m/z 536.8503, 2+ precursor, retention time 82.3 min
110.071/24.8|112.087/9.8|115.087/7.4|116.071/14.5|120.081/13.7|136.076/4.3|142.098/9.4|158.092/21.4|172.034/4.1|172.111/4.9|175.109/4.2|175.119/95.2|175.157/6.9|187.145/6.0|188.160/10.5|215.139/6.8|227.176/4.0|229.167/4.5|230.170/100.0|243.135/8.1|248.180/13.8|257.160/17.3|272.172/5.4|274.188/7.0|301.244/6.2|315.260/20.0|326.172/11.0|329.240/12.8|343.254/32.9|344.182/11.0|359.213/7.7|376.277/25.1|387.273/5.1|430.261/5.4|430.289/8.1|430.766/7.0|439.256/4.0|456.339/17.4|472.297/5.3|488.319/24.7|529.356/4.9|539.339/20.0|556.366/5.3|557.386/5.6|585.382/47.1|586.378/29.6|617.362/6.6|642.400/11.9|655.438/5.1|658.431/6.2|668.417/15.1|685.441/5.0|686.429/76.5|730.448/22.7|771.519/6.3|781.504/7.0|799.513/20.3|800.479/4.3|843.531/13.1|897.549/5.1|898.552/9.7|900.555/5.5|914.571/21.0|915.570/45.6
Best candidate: [TMT6plex]-LIETIVR (99%)
Modifications: a TMT 6/10/11-plex tag on the N-terminus
Elemental formula: C46[13C]4H90N11[15N]O13
Monoisotopic mass: 1071.6855 Da
Explained intensity: 60%
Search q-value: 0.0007
Protein match: RNA polymerase II-associated protein 1 (RPAP1, Q9BWH6)
Species: Homo sapiens
Measured neutral mass: 1071.686 Da
Peak identities:
112.087,imm R-NH3
158.092,y1-NH3
175.119,y1
187.145,int(TI-CO)
215.139,int(TI)
230.170,intact tag
243.135,int(IE)
257.160,y2-NH3
274.188,y2
315.260,a1
326.172,int(IET-H2O)
343.254,b1
344.182,int(IET)
387.273,y3
456.339,b2
488.319,y4
557.386,a3
585.382,b3
617.362,y5
658.431,a4
668.417,b4-H2O
686.429,b4
730.448,y6
771.519,a5
781.504,b5-H2O
799.513,b5

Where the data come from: The sample derives from Homo sapiens. Sample details: strain: HUDEP2; material: cells; mixed conditions: wild type and HBB knockout. Peptides were produced with trypsin as the protease. The mass spectrometer used was LTQ Orbitrap, with HCD as the fragmentation method.